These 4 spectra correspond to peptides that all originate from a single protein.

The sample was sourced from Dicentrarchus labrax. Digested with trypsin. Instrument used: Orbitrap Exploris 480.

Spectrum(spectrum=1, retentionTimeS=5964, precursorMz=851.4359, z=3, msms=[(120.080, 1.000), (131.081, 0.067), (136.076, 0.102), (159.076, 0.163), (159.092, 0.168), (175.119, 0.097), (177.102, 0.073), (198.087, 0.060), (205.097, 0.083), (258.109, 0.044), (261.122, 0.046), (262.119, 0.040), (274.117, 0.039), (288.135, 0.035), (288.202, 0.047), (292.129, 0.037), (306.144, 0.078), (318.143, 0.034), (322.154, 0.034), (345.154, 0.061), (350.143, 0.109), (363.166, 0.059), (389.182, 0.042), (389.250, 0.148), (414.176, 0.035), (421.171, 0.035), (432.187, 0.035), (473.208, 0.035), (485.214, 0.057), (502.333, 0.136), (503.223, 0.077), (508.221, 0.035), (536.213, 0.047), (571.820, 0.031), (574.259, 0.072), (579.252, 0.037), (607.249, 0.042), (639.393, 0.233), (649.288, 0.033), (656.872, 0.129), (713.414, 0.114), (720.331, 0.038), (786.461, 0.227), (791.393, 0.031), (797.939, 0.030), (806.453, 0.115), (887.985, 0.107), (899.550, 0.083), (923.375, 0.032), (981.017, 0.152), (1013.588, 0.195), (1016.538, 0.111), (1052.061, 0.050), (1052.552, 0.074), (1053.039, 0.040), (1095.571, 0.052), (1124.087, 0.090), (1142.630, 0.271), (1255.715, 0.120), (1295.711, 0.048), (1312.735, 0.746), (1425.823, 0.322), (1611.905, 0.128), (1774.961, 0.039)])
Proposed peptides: {"TGFGSAAGEYWLGLENLFHLTLR": "99%"}
Fragment assignments: immonium F (120.080) | a(2) (131.081) | immonium Y (136.076) | b(2) (159.076) | immonium W (159.092) | y(1) (175.119) | int(GF-CO) (177.102) | int(GF) (205.097) | int(AGE) (258.109) | int(GFG) (262.119) | int(FGS-H2O) (274.117) | b(3)-H2O (288.135) | y(2) (288.202) | int(FGS) (292.129) | b(3) (306.144) | b(4)-H2O (345.154) | b(4) (363.166) | y(3) (389.250) | int(AGEY) (421.171) | b(5)-H2O (432.187) | y(4) (502.333) | b(6)-H2O (503.223) | int(GEYW) (536.213) | y(9)²⁺ (571.820) | b(7)-H2O (574.259) | y(5) (639.393) | b(8) (649.288) | y(11)²⁺ (656.872) | y(12)²⁺ (713.414) | y(6) (786.461) | y(13)-NH3²⁺ (797.939) | y(13)²⁺ (806.453) | y(14)²⁺ (887.985) | y(7) (899.550) | y(16)²⁺ (981.017) | y(8) (1013.588) | y(17)²⁺ (1016.538) | y(18)²⁺ (1052.061) | y(19)²⁺ (1095.571) | y(20)²⁺ (1124.087) | y(9) (1142.630) | y(10) (1255.715) | y(11)-NH3 (1295.711) | y(11) (1312.735) | y(12) (1425.823) | y(13) (1611.905) | y(14) (1774.961)

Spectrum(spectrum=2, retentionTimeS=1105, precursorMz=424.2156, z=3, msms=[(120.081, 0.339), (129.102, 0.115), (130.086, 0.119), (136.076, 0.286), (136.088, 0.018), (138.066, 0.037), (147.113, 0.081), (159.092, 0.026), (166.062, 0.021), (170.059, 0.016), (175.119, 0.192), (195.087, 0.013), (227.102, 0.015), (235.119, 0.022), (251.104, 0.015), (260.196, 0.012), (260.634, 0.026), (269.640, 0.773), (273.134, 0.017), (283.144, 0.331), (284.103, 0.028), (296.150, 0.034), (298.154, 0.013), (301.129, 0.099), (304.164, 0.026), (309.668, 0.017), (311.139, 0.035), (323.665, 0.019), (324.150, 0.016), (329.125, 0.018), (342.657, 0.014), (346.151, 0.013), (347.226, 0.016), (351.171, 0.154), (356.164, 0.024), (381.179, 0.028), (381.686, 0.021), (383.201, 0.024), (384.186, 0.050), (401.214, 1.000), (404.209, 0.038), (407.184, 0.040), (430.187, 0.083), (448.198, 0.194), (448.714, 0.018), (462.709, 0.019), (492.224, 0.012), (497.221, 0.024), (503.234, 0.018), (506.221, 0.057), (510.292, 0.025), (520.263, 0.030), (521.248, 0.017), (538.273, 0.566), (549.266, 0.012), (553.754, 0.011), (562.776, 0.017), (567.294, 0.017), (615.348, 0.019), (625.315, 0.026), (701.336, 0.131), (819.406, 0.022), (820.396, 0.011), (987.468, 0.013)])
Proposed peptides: {"HWKGHDYSLK": "99%"}
Fragment assignments: y(1)-H2O (129.102) | y(1)-NH3 (130.086) | immonium Y (136.076) | y(1) (147.113) | immonium W (159.092) | y(2) (260.196) | a(2) (296.150) | b(5)²⁺ (323.665) | b(2) (324.150) | y(3) (347.226) | b(6)²⁺ (381.179) | y(6)²⁺ (381.686) | b(7)²⁺ (462.709) | b(8)-H2O²⁺ (497.221) | b(8)²⁺ (506.221) | y(4) (510.292) | b(9)-H2O²⁺ (553.754) | b(9)²⁺ (562.776) | y(9)²⁺ (567.294) | y(5) (625.315) | y(7) (819.406)

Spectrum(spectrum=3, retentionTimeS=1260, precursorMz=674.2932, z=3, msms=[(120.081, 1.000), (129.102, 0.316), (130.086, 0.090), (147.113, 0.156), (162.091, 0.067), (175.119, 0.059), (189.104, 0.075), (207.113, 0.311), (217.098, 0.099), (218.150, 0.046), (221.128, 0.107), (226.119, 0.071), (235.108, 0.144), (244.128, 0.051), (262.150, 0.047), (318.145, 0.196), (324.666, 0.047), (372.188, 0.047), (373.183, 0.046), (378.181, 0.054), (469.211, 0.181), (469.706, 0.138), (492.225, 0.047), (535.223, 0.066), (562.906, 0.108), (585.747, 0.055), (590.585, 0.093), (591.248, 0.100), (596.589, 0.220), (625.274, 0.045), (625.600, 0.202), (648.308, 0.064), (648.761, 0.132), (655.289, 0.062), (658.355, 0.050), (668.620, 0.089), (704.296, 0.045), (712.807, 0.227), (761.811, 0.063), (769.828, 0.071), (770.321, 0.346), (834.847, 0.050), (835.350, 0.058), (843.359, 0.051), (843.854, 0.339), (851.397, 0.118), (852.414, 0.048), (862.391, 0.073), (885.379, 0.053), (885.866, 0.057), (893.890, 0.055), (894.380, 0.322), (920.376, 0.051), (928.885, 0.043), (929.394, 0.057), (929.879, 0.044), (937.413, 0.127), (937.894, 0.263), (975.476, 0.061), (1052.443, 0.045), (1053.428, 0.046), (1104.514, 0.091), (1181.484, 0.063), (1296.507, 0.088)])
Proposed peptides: {"FSTFDKDQDSSDRNC(cam)AK": "99%"}
Fragment assignments: immonium F (120.081) | y(1)-H2O (129.102) | y(1)-NH3 (130.086) | y(1) (147.113) | a(2) (207.113) | b(2)-H2O (217.098) | y(2) (218.150) | b(2) (235.108) | int(DK) (244.128) | b(3)-H2O (318.145) | y(5)²⁺ (324.666) | int(KDQ) (372.188) | y(3) (378.181) | y(8)²⁺ (469.211) | y(4) (492.225) | y(16)³⁺ (625.274) | prec-NH3³⁺ (668.620) | y(13)²⁺ (769.828) | y(14)-NH3²⁺ (834.847) | y(14)-NH3²⁺ iso1 (835.350) | y(14)²⁺ (843.359) | y(15)-NH3²⁺ (885.379) | y(15)²⁺ (893.890) | b(16)-H2O²⁺ (928.885) | b(16)-H2O²⁺ iso1 (929.394) | y(8) (937.413) | y(9) (1052.443)

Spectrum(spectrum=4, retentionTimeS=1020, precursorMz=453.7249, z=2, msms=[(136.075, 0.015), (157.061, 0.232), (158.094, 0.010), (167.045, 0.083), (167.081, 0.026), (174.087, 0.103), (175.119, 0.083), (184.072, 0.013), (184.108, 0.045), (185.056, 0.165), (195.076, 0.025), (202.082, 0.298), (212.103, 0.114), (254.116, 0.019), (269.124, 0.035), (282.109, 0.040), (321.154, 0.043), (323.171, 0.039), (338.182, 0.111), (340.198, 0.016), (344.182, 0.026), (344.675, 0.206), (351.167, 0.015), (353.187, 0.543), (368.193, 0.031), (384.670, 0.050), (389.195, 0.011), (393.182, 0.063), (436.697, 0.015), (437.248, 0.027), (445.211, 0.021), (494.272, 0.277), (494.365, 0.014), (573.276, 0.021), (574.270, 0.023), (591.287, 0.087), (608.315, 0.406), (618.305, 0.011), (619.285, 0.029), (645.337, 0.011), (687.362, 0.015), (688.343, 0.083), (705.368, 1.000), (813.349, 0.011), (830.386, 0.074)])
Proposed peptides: {"SNPNGVYR": "99%"}
Fragment assignments: immonium Y (136.075) | y(1)-NH3 (158.094) | a(2) (174.087) | y(1) (175.119) | b(2)-H2O (184.072) | int(NP-CO) (184.108) | b(2)-NH3 (185.056) | b(2) (202.082) | int(NP) (212.103) | int(PNG) (269.124) | b(3)-NH3 (282.109) | y(2)-NH3 (321.154) | y(2) (338.182) | y(6)-NH3²⁺ (344.675) | y(6)²⁺ (353.187) | int(PNGV) (368.193) | y(3) (437.248) | prec-NH3²⁺ (445.211) | y(4) (494.272) | y(5)-NH3 (591.287) | y(5) (608.315) | y(6)-NH3 (688.343) | y(6) (705.368)

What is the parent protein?
Fibrinogen C-terminal domain-containing protein (LOC127374614, A0A8C4DSV2).

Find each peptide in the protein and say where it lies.
TGFGSAAGEYWLGLENLFHLTLR (116-138), FSTFDKDQDSSDRNCAK (195-211), SNPNGVYR (225-232), HWKGHDYSLK (248-257).

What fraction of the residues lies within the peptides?
Sequence coverage is 22% (58 of 267 residues).